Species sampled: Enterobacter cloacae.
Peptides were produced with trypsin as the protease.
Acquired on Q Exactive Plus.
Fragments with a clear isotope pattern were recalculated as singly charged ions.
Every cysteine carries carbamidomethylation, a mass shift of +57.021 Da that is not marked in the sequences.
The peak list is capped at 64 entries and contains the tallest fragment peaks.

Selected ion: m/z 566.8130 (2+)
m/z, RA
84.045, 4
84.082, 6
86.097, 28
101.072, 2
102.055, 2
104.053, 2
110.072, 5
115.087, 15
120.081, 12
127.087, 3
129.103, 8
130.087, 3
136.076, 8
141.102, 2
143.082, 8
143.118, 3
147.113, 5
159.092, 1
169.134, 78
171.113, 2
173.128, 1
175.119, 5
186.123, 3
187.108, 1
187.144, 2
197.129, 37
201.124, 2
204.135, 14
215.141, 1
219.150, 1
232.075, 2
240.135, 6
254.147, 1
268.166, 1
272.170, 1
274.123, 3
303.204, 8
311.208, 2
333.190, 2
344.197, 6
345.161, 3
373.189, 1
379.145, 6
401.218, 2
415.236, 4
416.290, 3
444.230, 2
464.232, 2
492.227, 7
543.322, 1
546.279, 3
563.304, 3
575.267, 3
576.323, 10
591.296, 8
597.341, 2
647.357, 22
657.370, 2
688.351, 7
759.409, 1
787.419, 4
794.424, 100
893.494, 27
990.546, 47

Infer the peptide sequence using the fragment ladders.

In neutral form, the 2+ precursor at m/z 566.8130 has a mass of 1131.611 Da.

The y series goes from the C-terminus, and its starting value is water plus a proton (19.018):
y1 147.113: +128.095 = K
y2 204.135: +57.022 = G
y3 303.204: +99.069 = V
y4 416.290: +113.086 = L/I
y5 576.323: +160.033 = C(+57.02)
y6 647.357: +71.034 = A
y7 794.424: +147.067 = F
y8 893.494: +99.070 = V
y9 990.546: +97.052 = P
Delta (MH+ - last y): 142.07 = tentatively A + A

b series read N-terminus first; origin at a proton (1.007):
b2 143.082: +142.075 = tentatively A + A
b3 240.135: +97.053 = P

Combined: {142.075}PVFACLVGK. These steps give only the mass of each gap. Read L as L or I.

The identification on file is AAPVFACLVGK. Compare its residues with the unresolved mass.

142.075 = AA (calculated 142.074)
Its calculated mass is 1131.611 Da, and the precursor gives 1131.611.

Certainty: high
Explained peaks:
* 147.11 = y1
* 204.14 = y2
* 303.20 = y3
* 416.29 = y4
* 576.32 = y5
* 647.36 = y6
* 794.42 = y7
* 893.49 = y8
* 990.55 = y9
* 143.08 = b2
* 240.14 = b3
* 129.10 = y1-H2O
* 130.09 = y1-NH3
* 186.12 = y2-H2O
* 187.11 = y2-NH3
* 115.09 = a2
* 169.13 = int PV-CO
* 197.13 = int PV
* 232.08 = int AC
* 268.17 = int APV
* 274.12 = int CL
* 344.20 = int PVF
* 345.16 = int ACL
* 373.19 = int CLV
* 379.15 = int FAC
* 415.24 = int APVF
* 444.23 = int ACLV
* 492.23 = int FACL
* 575.27 = int PVFAC
* 688.35 = int PVFACL
* 84.08 = immonium K-NH3
* 86.10 = immonium L/I
* 120.08 = immonium F